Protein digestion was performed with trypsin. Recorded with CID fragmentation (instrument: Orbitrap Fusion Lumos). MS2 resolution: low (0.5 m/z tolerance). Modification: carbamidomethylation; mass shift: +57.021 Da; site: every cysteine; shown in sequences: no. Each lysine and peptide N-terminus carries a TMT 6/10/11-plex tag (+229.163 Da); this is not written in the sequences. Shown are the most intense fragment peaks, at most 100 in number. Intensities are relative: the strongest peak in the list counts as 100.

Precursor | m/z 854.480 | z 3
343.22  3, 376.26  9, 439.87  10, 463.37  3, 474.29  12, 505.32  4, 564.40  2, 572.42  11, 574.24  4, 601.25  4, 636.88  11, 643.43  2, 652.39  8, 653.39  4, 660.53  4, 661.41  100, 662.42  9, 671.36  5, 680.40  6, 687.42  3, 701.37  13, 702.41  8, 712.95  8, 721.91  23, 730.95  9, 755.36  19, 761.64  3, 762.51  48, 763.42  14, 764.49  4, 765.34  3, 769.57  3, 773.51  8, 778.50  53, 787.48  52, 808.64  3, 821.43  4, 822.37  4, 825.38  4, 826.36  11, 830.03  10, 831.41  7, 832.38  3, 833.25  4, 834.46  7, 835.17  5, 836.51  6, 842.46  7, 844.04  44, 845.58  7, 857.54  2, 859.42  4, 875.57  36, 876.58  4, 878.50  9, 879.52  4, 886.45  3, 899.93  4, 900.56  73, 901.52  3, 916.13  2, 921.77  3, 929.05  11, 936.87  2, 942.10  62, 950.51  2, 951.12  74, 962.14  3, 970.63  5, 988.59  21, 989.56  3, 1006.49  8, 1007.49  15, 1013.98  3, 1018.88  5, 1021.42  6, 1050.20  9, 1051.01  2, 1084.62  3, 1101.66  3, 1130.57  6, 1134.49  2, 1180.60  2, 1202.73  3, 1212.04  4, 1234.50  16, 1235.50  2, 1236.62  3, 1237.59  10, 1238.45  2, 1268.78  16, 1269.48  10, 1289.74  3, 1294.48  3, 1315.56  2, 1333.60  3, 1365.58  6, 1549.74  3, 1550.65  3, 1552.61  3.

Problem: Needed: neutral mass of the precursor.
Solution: 2560.418 Da; that is (m/z − 1.00728) times 3.

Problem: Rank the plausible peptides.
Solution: SLLYDHENASTLILTPTSK 0.99

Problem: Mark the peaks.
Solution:
376.26: y1
463.37: y2
564.40: y3
643.43: y4-H2O
661.41: y4
662.42: y4 iso1
680.40: b10++
721.91: b11-H2O++
730.95: b11++
762.51: y5
763.42: y5 iso1
778.50: b12-H2O++
787.48: b12++
821.43: b5
844.04: b13++
857.54: y6-H2O
875.57: y6
876.58: y6 iso1
900.56: b14++
942.10: b15-H2O++
951.12: b15++
970.63: y7-H2O
988.59: y7
989.56: y7 iso1
1050.20: b17++
1101.66: y8
1202.73: y9
1289.74: y10

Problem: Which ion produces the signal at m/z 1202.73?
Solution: m/z 1202.73 corresponds to y9, i.e. the last 9 residues (TLILTPTSK), charge 1+.